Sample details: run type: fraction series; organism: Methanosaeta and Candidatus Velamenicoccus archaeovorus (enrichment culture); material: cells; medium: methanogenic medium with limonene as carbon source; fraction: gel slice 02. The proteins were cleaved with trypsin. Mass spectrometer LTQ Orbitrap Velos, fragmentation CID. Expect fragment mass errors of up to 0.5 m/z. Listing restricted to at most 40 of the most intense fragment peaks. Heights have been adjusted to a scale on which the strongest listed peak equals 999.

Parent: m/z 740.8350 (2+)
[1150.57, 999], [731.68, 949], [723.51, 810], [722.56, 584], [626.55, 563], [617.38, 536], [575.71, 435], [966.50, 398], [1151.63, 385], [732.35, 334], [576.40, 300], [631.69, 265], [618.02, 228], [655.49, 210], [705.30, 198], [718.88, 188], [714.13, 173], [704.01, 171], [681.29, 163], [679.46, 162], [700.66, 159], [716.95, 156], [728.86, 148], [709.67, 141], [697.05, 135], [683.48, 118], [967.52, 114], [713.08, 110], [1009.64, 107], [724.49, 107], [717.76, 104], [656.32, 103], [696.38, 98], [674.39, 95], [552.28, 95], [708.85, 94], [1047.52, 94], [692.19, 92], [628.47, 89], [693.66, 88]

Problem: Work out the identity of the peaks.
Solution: 552.28 [y4] | 575.71 [y10++] | 626.55 [y11++] | 681.29 [y5] | 683.48 [y12++] | 731.68 [parent-H2O++] | 966.50 [y8] | 967.52 [y8 isotope] | 1150.57 [y10] | 1151.63 [y10 isotope]

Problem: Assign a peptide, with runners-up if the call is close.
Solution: {"DNTPSPGMELYEK": 0.99}

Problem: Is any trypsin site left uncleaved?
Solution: No, none.